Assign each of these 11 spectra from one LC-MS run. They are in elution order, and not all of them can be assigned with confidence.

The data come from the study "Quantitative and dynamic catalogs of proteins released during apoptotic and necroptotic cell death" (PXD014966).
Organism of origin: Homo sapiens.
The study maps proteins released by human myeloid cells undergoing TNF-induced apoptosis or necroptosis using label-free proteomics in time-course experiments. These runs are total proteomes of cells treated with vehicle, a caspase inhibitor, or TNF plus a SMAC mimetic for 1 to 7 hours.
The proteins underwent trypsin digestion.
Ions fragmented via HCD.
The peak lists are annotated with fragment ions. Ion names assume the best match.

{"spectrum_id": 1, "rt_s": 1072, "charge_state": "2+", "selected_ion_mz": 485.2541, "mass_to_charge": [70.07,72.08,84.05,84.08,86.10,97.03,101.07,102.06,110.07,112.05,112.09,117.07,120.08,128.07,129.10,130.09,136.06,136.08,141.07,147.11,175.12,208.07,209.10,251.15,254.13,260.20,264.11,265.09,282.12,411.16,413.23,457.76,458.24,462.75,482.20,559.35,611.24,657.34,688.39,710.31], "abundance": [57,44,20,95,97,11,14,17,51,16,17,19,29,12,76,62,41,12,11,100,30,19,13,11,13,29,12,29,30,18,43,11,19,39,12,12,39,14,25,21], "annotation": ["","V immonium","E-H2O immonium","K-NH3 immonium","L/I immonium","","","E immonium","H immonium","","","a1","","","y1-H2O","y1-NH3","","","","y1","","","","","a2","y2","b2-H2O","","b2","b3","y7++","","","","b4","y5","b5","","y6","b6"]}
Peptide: (cam)-SHEAEVLK
Certainty: medium
Lower-ranked matches: SH(cam)EAEVLK [very low]

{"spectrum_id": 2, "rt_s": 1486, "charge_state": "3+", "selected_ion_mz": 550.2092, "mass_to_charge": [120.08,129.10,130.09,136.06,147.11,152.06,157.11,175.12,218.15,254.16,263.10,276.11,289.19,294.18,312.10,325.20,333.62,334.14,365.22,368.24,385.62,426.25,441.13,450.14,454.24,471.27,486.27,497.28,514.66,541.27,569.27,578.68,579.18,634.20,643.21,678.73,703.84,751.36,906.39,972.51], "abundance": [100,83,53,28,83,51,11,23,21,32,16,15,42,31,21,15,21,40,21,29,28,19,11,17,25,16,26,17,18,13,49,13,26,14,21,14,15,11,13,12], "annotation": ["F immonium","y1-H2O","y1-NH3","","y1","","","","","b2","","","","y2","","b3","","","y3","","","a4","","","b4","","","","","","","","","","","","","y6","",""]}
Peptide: RPAEDM(ox)EEEQAFK + an iron(III) ion in place of three protons (+52.911 Da) (site open)
Certainty: fairly high
Source protein: Heterogeneous nuclear ribonucleoprotein K (HNRNPK, P61978); Residues: 22-34

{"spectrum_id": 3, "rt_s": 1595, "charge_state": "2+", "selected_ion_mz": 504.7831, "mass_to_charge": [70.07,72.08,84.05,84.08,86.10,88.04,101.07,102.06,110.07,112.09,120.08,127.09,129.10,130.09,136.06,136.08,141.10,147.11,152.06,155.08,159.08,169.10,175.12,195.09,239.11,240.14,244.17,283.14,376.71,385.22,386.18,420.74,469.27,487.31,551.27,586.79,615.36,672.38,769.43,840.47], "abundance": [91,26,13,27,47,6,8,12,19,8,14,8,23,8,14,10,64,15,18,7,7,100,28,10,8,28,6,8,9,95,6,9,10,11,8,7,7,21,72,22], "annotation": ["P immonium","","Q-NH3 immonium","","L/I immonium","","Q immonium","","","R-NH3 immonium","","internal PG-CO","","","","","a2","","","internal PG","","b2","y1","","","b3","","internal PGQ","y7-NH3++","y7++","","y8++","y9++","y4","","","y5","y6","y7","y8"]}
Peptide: APAPGQALQR
Certainty: high
Elemental formula: C43H73N15O13; Error: +0.4 ppm

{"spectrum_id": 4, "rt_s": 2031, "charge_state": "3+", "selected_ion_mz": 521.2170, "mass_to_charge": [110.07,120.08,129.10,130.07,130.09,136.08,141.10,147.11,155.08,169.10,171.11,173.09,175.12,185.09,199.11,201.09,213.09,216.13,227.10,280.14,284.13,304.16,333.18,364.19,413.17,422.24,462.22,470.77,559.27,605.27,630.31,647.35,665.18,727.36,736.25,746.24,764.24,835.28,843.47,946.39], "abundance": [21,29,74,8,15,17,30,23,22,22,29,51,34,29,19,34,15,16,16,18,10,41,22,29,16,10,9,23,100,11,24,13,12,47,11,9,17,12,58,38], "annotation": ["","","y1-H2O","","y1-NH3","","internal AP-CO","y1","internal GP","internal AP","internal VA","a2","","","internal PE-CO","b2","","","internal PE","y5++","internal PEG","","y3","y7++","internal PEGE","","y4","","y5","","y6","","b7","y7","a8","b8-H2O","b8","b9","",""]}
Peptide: AEAGPEGVAPAPEGEK + an iron(III) ion in place of three protons (+52.911 Da) (site open)
Certainty: fairly high
Source protein: Hypoxia up-regulated protein 1 (HYOU1, Q9Y4L1); Residues: 670-685

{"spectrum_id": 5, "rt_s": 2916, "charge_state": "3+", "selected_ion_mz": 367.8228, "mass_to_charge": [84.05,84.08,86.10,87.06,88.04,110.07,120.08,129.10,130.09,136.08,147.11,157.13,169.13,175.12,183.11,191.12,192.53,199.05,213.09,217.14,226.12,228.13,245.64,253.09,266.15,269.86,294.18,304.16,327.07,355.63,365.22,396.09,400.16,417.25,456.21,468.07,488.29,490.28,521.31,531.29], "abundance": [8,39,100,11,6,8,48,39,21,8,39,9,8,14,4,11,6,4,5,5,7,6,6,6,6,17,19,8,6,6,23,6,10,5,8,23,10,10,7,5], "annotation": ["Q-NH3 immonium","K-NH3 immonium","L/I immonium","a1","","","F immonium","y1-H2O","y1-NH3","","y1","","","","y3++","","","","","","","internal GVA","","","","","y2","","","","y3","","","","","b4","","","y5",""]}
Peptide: NGQDLGVAFK plus an iron(III) ion in place of three protons (+52.911 Da), site not determined
Certainty: fairly high
Source protein: Heterogeneous nuclear ribonucleoprotein U (HNRNPU, Q00839); Residues: 424-433

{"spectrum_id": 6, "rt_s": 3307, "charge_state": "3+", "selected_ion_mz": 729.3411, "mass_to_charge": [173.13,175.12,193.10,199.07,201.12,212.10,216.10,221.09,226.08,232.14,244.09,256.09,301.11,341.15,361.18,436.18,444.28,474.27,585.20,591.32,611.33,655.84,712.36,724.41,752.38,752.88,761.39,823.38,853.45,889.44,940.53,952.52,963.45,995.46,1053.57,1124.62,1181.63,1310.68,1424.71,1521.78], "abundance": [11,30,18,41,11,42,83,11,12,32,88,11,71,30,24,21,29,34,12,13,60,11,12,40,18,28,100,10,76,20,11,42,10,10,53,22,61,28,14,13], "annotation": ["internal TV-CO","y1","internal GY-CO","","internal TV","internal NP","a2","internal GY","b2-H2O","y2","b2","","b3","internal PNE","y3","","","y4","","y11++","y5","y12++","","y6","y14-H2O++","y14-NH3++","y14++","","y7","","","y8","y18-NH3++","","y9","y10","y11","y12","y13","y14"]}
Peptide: (cam)-GEGYSNPNEGATVEIHLEGR
Certainty: medium

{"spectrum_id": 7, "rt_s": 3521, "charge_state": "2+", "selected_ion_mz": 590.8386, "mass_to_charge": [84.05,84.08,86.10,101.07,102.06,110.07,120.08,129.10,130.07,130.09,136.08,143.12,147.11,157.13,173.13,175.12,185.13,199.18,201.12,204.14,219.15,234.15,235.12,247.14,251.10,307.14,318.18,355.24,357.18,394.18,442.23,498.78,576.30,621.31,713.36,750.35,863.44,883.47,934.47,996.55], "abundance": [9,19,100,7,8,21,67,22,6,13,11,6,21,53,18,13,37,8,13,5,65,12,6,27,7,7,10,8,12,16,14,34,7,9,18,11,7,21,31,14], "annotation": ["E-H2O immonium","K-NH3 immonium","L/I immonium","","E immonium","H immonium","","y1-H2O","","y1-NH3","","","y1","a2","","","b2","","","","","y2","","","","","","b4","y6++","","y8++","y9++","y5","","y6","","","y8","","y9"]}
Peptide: AILGIHNEVSK
Certainty: high
Elemental formula: C52H89N15O16; Error: +1.2 ppm; Source protein: Alpha-actinin-1 (ACTN1, P12814); Residues: 567-577

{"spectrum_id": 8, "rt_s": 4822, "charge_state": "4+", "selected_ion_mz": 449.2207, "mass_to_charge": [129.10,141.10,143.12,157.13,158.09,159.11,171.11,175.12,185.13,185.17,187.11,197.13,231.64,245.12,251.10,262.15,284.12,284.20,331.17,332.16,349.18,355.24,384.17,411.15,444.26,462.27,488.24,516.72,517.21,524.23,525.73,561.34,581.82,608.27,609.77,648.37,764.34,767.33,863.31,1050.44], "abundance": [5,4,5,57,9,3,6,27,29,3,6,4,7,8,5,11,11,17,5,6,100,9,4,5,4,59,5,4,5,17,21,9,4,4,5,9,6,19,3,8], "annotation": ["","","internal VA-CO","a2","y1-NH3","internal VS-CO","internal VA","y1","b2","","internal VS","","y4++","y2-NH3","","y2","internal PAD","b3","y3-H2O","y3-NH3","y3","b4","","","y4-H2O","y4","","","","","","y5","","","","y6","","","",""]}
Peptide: AIVAIENPADVSVISSR with an iron(III) ion in place of three protons (+52.911 Da); the site is not settled
Certainty: fairly high

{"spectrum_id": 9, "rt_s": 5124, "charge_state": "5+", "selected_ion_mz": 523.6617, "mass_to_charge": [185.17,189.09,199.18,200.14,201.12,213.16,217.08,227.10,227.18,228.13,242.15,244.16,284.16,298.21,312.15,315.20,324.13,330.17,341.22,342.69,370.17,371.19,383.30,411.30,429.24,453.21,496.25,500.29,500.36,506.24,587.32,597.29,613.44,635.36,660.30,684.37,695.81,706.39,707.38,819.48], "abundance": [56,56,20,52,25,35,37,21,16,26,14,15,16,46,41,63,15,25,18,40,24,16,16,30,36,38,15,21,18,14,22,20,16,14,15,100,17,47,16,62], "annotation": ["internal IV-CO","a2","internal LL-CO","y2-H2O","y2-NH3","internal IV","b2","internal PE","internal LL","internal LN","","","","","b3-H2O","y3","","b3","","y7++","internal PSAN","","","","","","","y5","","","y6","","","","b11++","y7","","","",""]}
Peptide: DTIVLLC(cam)KPEPELNAAIPSANPAK plus an iron(III) ion in place of three protons (+52.911 Da), site not determined
Certainty: low

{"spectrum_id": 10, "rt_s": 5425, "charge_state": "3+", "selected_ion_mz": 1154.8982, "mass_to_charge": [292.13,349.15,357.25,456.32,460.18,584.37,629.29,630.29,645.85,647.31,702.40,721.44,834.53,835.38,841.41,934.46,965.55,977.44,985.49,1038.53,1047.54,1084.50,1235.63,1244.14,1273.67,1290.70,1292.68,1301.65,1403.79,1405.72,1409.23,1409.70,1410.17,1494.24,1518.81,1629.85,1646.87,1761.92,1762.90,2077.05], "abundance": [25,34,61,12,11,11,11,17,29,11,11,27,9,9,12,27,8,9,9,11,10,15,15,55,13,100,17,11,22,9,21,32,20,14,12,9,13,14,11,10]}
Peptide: not identified

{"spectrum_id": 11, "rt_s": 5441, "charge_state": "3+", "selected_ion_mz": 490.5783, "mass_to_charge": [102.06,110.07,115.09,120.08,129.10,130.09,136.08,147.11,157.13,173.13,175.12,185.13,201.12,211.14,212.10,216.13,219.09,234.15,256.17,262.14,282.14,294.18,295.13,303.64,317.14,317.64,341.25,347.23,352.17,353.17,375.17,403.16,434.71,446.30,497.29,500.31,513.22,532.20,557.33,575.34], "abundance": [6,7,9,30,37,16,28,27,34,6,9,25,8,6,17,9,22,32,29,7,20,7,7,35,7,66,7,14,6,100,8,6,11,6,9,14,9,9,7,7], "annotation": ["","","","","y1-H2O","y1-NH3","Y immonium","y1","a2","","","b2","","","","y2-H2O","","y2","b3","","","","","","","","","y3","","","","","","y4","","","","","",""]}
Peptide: LAALPNVYEVISK + an iron(III) ion in place of three protons (+52.911 Da) (site open)
Certainty: fairly high
Source protein: DNA replication licensing factor MCM5 (MCM5, P33992); Residues: 325-337